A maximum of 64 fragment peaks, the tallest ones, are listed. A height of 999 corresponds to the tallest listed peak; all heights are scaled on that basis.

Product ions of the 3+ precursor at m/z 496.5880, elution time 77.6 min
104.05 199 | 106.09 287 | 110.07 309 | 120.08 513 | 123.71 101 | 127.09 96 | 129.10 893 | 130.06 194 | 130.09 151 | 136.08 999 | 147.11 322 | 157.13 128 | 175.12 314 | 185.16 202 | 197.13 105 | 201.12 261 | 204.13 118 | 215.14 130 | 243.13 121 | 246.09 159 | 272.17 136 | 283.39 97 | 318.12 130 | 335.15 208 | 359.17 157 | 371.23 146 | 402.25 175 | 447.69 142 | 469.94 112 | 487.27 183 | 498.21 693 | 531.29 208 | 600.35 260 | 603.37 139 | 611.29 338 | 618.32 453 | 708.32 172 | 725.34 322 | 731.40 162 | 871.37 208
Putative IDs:
- KINMIYNLYC(cam)R, probability 0.99
Elemental formula: C66H106N18O17S2 | Error: -0.2 ppm | Explained intensity: 43% | Cleavages seen: 7 of 10 | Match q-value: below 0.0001 | Source protein: RapK (BATR1942_00975, A0ABM5LTI6) | Position in protein: 295-305 | Species: Bacillus atrophaeus | Measured neutral mass: 1486.742 Da | Stretches of unproven order: K1-M4
Ion assignments:
104.05 imm. M
136.08 imm. Y
175.12 y1
246.09 internal NM
318.12 y2-NH3
335.15 y2
359.17 internal INM
487.27 b4
498.21 y3
600.35 b5
611.29 y4
708.32 y5-NH3
725.34 y5
871.37 y6-NH3

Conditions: The specimen is from Bacillus atrophaeus ATCC 9372. Experimental condition: strain: ATCC 9372; material: spores; extract: SDS-PAGE single band, trypsin digest. Protease for the digest: trypsin. The mass spectrometer used for acquisition was Q Exactive HF.